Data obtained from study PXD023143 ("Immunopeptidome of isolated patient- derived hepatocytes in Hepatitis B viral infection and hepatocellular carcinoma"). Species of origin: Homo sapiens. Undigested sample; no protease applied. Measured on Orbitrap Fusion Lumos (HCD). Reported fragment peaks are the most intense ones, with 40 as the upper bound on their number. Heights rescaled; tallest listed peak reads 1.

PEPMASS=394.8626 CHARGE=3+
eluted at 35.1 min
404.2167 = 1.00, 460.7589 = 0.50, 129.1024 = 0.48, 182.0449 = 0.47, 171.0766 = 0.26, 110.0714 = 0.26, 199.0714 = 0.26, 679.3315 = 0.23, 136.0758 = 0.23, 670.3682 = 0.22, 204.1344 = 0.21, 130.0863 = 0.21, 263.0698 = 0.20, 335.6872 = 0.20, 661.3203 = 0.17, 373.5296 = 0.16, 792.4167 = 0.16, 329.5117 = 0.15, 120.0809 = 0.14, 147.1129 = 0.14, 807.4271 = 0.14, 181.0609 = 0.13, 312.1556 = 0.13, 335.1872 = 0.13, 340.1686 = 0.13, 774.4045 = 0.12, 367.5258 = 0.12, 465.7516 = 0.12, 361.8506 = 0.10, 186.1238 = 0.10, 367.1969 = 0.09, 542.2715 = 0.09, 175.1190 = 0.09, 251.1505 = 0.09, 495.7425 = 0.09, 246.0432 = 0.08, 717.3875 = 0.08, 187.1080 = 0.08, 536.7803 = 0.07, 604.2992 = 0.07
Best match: DM[Oxidation]LHRFYGK
Reliability: near certain, 99%
Also possible: none found
Modified residues: oxidation on M2; Calculated monoisotopic mass: 1181.5652 Da; Precursor mass error: +0.7 ppm; Explained intensity: 64%; Cleavages seen: 6 of 8; Protein match: Ras GTPase-activating protein-binding protein 1 (G3BP1, Q13283); Protein positions: 28-36; Organism: Homo sapiens; Neutral mass: 1181.566 Da
Fragment annotation: 110.0714 H immonium; 120.0809 F immonium; 129.1024 y1-H2O; 130.0863 y1-NH3; 136.0758 Y immonium; 147.1129 y1; 186.1238 y2-H2O; 187.1080 y2-NH3; 199.0714 b2-CH4SO; 204.1344 y2; 251.1505 internal LH; 263.0698 b2; 312.1556 b3-CH4SO; 335.6872 y5(2+); 367.1969 y3; 373.5296 p-CH4SO(3+); 404.2167 y6(2+); 460.7589 y7(2+); 604.2992 internal HRFY; 670.3682 y5; 807.4271 y6